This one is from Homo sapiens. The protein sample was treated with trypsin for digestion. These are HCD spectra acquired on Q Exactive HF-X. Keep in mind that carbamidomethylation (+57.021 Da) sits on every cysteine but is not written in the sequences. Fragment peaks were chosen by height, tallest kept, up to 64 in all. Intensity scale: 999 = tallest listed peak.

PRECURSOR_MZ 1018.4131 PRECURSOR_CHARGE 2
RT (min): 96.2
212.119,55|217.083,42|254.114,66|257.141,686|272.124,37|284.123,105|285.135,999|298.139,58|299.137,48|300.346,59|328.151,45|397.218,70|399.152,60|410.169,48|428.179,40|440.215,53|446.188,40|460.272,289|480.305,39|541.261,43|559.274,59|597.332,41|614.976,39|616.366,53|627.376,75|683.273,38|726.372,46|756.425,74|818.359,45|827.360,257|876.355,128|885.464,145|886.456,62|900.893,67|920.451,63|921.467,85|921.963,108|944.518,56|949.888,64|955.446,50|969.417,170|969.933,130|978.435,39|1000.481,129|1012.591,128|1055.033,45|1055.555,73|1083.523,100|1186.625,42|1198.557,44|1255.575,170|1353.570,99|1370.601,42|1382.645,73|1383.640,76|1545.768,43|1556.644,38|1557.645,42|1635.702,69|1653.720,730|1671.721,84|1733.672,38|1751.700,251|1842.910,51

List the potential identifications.
HFPGEDGDT[+79.9663]DEEFWIR[+6.0201]
Probability correct: 99%

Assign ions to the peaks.
257.141  a2
285.135  b2
399.152  internal-PGED
480.305  y3
627.376  y4
683.273  b6
756.425  y5
827.360  y14-H3PO4++
876.355  y14++
885.464  y6
900.893  y15-H3PO4++
949.888  y15++
969.417  precursor-H3PO4++
1000.481  y7
1083.523  y8-H3PO4
1198.557  y9-H3PO4
1255.575  y10-H3PO4
1353.570  y10
1370.601  y11-H3PO4
1556.644  y13-H3PO4
1557.645  y13-H3PO4 isotope
1653.720  y14-H3PO4
1733.672  y14-H2O
1751.700  y14

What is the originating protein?
Chromatin remodeling regulator CECR2 (CECR2, Q9BXF3), residues 538 to 553.

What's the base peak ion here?
The m/z 285.135 peak is b2, meaning the first 2 residues (HF), charge 1+.

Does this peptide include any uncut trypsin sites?
No.

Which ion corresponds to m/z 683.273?
The peak at m/z 683.273 comes from b6, that is, the first 6 residues (HFPGED), charge 1+.